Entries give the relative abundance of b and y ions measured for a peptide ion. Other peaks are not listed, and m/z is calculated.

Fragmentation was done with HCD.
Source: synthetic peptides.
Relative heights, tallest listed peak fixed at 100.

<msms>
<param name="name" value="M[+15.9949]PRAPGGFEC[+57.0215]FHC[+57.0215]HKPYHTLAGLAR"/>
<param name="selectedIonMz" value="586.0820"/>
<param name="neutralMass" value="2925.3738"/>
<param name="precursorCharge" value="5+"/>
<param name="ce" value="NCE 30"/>
<Mz>175.119 236.620 313.658 342.168 401.197 416.262 419.748 472.234 487.299 549.806 554.288 600.383 603.311 626.308 656.654 682.383 683.329 699.668 701.430 742.657 748.691 762.399 767.698 786.706 830.398 830.928</Mz>
<intensity>23 16 11 12 9 36 18 45 100 37 14 51 21 21 40 13 63 90 47 16 17 23 15 28 23 14</intensity>
<ann>"y1" "b4 2+" "b6 2+" "b7 2+" "b3" "y4" "y8 2+" "b4" "y5" "y10 2+" "y14 3+" "y6" "y15 3+" "b6" "y16 3+" "y12 2+" "b7" "y17 3+" "y7" "b18 3+" "y18 3+" "y13 2+" "y19 3+" "y20 3+" "b8" "y14 2+"</ann>
</msms>

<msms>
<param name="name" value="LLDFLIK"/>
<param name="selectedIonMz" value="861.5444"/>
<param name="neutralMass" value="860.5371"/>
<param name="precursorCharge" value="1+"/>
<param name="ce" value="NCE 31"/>
<Mz>227.175 260.197 342.202 373.281 489.271 520.349 602.355 635.376 715.439</Mz>
<intensity>6 23 27 22 91 32 100 17 30</intensity>
<ann>"b2" "y2" "b3" "y3" "b4" "y4" "b5" "y5" "b6"</ann>
</msms>

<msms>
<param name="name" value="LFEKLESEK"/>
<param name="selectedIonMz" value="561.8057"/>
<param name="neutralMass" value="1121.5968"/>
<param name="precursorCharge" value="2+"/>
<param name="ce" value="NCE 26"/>
<Mz>147.113 261.160 276.155 363.187 367.208 390.202 431.729 492.230 505.264 518.297 605.314 631.381 733.409 760.424 847.456 862.452 976.499 1009.520</Mz>
<intensity>20 42 3 18 3 13 21 13 79 5 29 6 35 11 2 100 11 21</intensity>
<ann>"y1" "b2" "y2" "y3" "y6 2+" "b3" "y7 2+" "y4" "y8 2+" "b4" "y5" "b5" "y6" "b6" "b7" "y7" "b8" "y8"</ann>
</msms>

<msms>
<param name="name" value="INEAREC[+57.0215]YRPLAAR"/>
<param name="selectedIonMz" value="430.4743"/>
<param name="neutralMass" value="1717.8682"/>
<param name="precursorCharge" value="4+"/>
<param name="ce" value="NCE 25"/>
<Mz>175.119 228.134 246.156 264.169 317.193 336.180 342.219 357.177 357.182 423.751 428.214 430.277 431.228 454.907 491.914 497.921 503.766 527.330 535.935 568.287 596.780 746.378</Mz>
<intensity>1 1 1 1 1 1 1 1 1 1 1 1 2 8 2 23 1 1 100 1 1 1</intensity>
<ann>"y1" "b2" "y2" "y5 2+" "y3" "y8 3+" "y6 2+" "b3" "b6 2+" "y7 2+" "b4" "y4" "y10 3+" "y11 3+" "b12 3+" "y12 3+" "y8 2+" "y5" "y13 3+" "y9 2+" "b9 2+" "y12 2+"</ann>
</msms>

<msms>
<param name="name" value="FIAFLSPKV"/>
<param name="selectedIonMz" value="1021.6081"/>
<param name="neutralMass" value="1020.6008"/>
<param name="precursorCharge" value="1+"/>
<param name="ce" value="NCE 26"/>
<Mz>246.181 332.197 343.234 430.266 479.265 543.350 592.349 679.381 690.419 761.456 904.529</Mz>
<intensity>22 25 100 75 35 30 18 40 39 27 10</intensity>
<ann>"y2" "b3" "y3" "y4" "b4" "y5" "b5" "b6" "y6" "y7" "b8"</ann>
</msms>

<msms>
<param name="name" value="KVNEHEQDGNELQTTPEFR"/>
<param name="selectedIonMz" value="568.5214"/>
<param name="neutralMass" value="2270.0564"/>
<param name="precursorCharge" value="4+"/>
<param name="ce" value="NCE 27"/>
<Mz>175.119 274.645 322.187 325.169 369.182 427.522 433.212 439.722 451.230 465.216 471.256 490.725 507.902 519.236 541.585 548.283 576.257 608.315 640.779 649.330 697.321 737.358 750.378 761.350 811.874 862.398 865.416 878.437 980.443 1280.550 1393.634</Mz>
<intensity>1 15 8 4 2 4 1 2 3 1 1 4 1 2 5 68 20 2 100 15 31 1 33 12 2 3 1 15 1 1 1</intensity>
<ann>"y1" "y4 2+" "y2" "y5 2+" "b6 2+" "b11 3+" "b7 2+" "y7 2+" "y3" "b12 3+" "b4" "b8 2+" "b13 3+" "b9 2+" "b14 3+" "y4" "b10 2+" "b5" "b11 2+" "y5" "b12 2+" "b6" "y6" "b13 2+" "b14 2+" "b15 2+" "b7" "y7" "b8" "b11" "b12"</ann>
</msms>

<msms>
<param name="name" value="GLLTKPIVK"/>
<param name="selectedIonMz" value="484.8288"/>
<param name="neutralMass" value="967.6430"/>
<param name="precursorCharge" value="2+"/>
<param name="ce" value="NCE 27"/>
<Mz>147.113 171.113 246.181 284.197 292.710 343.234 359.265 362.242 385.245 399.776 411.776 456.318 513.340 584.413 610.392 685.461 723.476 798.545 822.545</Mz>
<intensity>29 30 10 17 1 8 1 1 12 100 1 40 2 21 1 65 9 40 13</intensity>
<ann>"y1" "b2" "y2" "b3" "y5 2+" "y6 2+" "y3" "b7 2+" "b4" "y7 2+" "b8 2+" "y4" "b5" "y5" "b6" "y6" "b7" "y7" "b8"</ann>
</msms>